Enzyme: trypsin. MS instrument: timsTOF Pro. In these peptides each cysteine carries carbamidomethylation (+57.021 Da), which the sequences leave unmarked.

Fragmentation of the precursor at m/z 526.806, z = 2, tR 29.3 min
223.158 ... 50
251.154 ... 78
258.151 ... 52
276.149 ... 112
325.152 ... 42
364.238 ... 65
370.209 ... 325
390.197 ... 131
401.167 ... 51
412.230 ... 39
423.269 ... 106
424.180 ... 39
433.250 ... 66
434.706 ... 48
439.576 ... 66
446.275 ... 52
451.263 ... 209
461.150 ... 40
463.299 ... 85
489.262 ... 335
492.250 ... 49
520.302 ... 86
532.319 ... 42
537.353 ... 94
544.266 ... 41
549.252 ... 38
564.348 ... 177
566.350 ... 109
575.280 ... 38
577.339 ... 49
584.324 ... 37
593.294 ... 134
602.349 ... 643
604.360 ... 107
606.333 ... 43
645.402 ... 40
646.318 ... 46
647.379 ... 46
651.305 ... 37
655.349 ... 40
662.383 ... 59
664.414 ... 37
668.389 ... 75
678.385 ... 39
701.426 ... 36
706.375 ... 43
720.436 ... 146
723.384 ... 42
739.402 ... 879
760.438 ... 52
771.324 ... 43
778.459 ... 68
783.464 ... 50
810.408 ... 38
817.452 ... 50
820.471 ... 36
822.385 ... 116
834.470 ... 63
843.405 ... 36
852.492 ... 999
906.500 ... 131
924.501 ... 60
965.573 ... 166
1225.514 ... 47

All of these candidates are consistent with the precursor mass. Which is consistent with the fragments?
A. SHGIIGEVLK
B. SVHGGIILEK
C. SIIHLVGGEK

Choice C (SIIHLVGGEK).

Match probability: 0.99
Peak identities:
  852.492 y8+
  739.402 y7+
  602.349 y6+
  489.262 y5+
  370.209 y7++
  451.263 b4+
  564.348 b5+
  965.573 y9+
  720.436 b7+
  390.197 y4+
  906.500 b9+
  423.269 a4+
  463.299 internal-IHLV
  433.250 b4-H2O+
  834.470 y8-H2O+
  645.402 b6-H2O+